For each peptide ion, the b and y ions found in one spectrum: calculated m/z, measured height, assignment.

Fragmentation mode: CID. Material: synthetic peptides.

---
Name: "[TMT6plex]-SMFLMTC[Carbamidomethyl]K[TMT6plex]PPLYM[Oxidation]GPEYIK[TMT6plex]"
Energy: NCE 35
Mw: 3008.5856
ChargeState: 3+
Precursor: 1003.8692
mzs: [376.276, 448.243, 489.360, 595.311, 652.423, 708.395, 728.391, 729.390, 776.918, 777.916, 839.436, 878.518, 882.984, 935.540, 940.483, 955.547, 964.516, 1035.562, 1038.034, 1066.544, 1082.575, 1086.086, 1151.606, 1179.592, 1245.639, 1317.666, 1358.723, 1457.772, 1552.828]
intensities: [500, 125, 125, 250, 250, 375, 250, 999, 375, 250, 250, 125, 624, 624, 624, 125, 375, 125, 500, 375, 999, 250, 250, 250, 125, 250, 250, 250, 250]
assignment: ["y1", "b2", "y2", "b3", "y3", "b4", "y10++", "b8++", "y11++", "b9++", "b5", "y5", "b11++", "y6", "b6", "y12++", "b12++", "y13++", "b13++", "b14++", "y7", "y14++", "y15++", "b16++", "y8", "b18++", "y9", "b8", "y11"]

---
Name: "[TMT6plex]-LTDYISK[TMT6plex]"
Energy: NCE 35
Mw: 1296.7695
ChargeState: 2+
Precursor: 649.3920
mzs: [343.254, 376.276, 444.302, 463.308, 559.329, 576.392, 722.392, 739.455, 835.476, 854.482, 922.508, 955.530]
intensities: [170, 90, 80, 270, 999, 130, 140, 839, 130, 120, 50, 270]
assignment: ["b1", "y1", "b2", "y2", "b3", "y3", "b4", "y4", "b5", "y5", "b6", "y6"]

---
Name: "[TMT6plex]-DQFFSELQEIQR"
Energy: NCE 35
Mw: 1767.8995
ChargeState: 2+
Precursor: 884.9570
mzs: [303.178, 345.197, 416.262, 458.248, 473.256, 501.764, 545.304, 575.299, 620.324, 648.833, 673.363, 767.393, 786.447, 854.425, 915.489, 983.467, 1002.521, 1096.551, 1149.590, 1224.610, 1296.658, 1353.652, 1424.717, 1466.736, 1594.795]
intensities: [86, 792, 327, 172, 603, 34, 258, 69, 482, 52, 276, 775, 896, 551, 276, 999, 534, 655, 792, 379, 431, 568, 706, 276, 327]
assignment: ["y2", "b1", "y3", "y7++", "b2", "y8++", "y4", "y9++", "b3", "y10++", "y5", "b4", "y6", "b5", "y7", "b6", "y8", "b7", "y9", "b8", "y10", "b9", "y11", "b10", "b11"]